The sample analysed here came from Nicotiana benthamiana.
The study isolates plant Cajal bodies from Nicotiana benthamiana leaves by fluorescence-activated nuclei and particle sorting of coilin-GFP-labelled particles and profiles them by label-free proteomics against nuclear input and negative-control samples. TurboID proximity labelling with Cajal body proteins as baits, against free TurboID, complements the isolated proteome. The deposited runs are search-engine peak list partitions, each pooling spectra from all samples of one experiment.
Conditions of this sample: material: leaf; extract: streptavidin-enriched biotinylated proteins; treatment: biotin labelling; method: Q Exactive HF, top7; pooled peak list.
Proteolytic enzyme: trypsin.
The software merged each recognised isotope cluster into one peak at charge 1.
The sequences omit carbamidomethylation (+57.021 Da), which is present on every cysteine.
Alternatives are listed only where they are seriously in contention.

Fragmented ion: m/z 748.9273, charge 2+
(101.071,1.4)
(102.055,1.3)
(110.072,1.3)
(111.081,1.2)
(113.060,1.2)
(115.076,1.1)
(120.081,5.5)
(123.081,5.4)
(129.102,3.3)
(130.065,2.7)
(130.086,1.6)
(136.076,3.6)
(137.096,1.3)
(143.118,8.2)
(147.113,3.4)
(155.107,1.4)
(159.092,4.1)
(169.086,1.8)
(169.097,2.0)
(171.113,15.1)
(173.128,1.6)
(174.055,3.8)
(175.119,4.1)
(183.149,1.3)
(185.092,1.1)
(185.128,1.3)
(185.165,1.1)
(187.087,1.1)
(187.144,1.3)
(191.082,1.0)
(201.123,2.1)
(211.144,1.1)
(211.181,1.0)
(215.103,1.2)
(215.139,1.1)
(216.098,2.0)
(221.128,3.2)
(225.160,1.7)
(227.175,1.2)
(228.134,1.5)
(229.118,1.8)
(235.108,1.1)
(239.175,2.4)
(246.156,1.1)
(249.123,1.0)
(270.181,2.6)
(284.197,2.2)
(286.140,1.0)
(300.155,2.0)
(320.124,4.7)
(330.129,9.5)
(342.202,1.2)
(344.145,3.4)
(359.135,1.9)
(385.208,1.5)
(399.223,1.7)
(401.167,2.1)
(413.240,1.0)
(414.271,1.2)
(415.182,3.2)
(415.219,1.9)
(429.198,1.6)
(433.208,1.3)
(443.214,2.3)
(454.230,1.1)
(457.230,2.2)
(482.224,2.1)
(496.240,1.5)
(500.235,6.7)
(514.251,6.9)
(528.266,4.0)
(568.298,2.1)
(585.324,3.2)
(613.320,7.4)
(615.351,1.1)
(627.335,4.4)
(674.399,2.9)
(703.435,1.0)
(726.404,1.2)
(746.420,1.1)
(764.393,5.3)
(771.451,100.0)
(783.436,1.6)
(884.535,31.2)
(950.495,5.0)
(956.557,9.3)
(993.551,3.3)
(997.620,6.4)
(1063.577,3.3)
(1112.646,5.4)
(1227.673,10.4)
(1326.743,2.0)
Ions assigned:
120.081	Imm-F
143.118	a2
169.097	internal-PA
171.113	b2
175.119	y1
183.149	internal-LP-28
185.128	internal-IA
201.123	internal-DI-28
211.144	internal-LP
215.103	internal-VD
227.175	internal-IL
229.118	internal-DI
246.156	y2
270.181	b3
330.129	internal-VDD
342.202	internal-DIL
344.145	internal-DDI
385.208	b4
429.198	internal-VVDD
443.214	internal-VDDI
457.230	internal-DDIL
482.224	b5-18
500.235	b5
585.324	a6
613.320	b6
674.399	y6
726.404	b7
771.451	y7
884.535	y8
997.620	y9
1112.646	y10
1227.673	y11
1326.743	y12
Rank 1: AVVDDILPPAFIAR (confident, 99%)
Mods: none
Calculated mass: 1495.8399 Da
Error: +0.1 ppm
Explained intensity: 65%
Order not shown by the fragments: A1-V2, P9-I12